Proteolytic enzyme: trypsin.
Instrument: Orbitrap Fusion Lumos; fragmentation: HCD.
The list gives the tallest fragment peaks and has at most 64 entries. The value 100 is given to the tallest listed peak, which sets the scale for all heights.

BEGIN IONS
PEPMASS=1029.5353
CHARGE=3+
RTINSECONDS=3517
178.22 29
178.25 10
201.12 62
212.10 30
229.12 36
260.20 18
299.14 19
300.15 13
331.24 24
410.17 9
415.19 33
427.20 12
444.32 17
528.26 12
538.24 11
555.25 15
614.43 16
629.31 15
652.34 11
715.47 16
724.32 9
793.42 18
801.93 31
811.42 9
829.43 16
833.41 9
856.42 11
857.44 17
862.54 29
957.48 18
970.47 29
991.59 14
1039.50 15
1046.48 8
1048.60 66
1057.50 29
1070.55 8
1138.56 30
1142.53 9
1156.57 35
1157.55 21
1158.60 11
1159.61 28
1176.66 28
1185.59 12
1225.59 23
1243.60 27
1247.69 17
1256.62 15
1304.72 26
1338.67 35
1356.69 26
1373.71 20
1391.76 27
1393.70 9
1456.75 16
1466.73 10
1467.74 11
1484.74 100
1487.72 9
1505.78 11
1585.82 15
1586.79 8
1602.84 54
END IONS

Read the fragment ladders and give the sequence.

The 3+ precursor at m/z 1029.5353 corresponds to a neutral mass of 3085.584 Da.

The y ladder begins at 19.018 (water plus a proton) and is read from the C-terminus:
y2 260.20: +241.18 = perhaps K + L/I (order unknown)
y3 331.24: +71.04 = A
y4 444.32: +113.08 = L/I
y6 614.43: +170.11 = perhaps A + V, or G + L/I (order unknown)
y7 715.47: +101.04 = T
y8 862.54: +147.07 = F
y9 991.59: +129.05 = E
y10 1048.60: +57.01 = G
y11 1176.66: +128.06 = Q
y12 1247.69: +71.03 = A
y13 1304.72: +57.03 = G
y14 1391.76: +87.04 = S
y16 1602.84: +211.08 = perhaps N + P (order unknown)
Delta (MH+ - last y): 1483.75 = a gap, not read here

b series from the N-terminal end, starting value H+ (1.007):
b2 229.12: +228.11 = perhaps D + L/I, or E + V, or M + P (order unknown)
b3 300.15: +71.03 = A
b4 415.19: +115.04 = D
b5 528.26: +113.07 = L/I
b6 629.31: +101.05 = T
b8 833.41: +204.10 = perhaps F + G (order unknown)
b9 970.47: +137.06 = H
b10 1057.50: +87.03 = S
b11 1156.57: +99.07 = V
b12 1243.60: +87.03 = S
b13 1356.69: +113.09 = L/I
b14 1484.74: +128.05 = Q

Result: (228.11 Da)ADLT(204.10 Da)HSVSLQ(211.08 Da)SGAQGEFT(170.11 Da)LA(241.18 Da), incomplete where a mass is shown. I and L are not distinguished.

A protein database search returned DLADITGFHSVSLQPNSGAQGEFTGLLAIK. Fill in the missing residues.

- DL: calculated 228.111, observed 228.11
- GF: calculated 204.090, observed 204.10
- PN: calculated 211.096, observed 211.08
- GL: calculated 170.106, observed 170.11
- IK: calculated 241.179, observed 241.18
Whole peptide: calculated 3085.572 Da, measured 3085.584.

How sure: 99%
Peak identities:
y2 +IK: 260.20
y3 +A: 331.24
y4 +L: 444.32
y6 +GL: 614.43
y7 +T: 715.47
y8 +F: 862.54
y9 +E: 991.59
y10 +G: 1048.60
y11 +Q: 1176.66
y12 +A: 1247.69
y13 +G: 1304.72
y14 +S: 1391.76
y15 +N: 1505.78
y16 +P: 1602.84
y16^2+: 801.93
b2 +DL: 229.12
b3 +A: 300.15
b4 +D: 415.19
b5 +I: 528.26
b6 +T: 629.31
b8 +GF: 833.41
b9 +H: 970.47
b10 +S: 1057.50
b11 +V: 1156.57
b12 +S: 1243.60
b13 +L: 1356.69
b14 +Q: 1484.74
y16-NH3: 1585.82
y16-NH3^2+: 793.42
y17-NH3^2+: 857.44
b10-H2O: 1039.50
b11-H2O: 1138.56
b12-H2O: 1225.59
b13-H2O: 1338.67
b14-H2O: 1466.73
b14-NH3: 1467.74
a2: 201.12
a14: 1456.75
internal-PN: 212.10
internal-PNS: 299.14
internal-QPNS: 427.20
internal-PNSGAQ: 555.25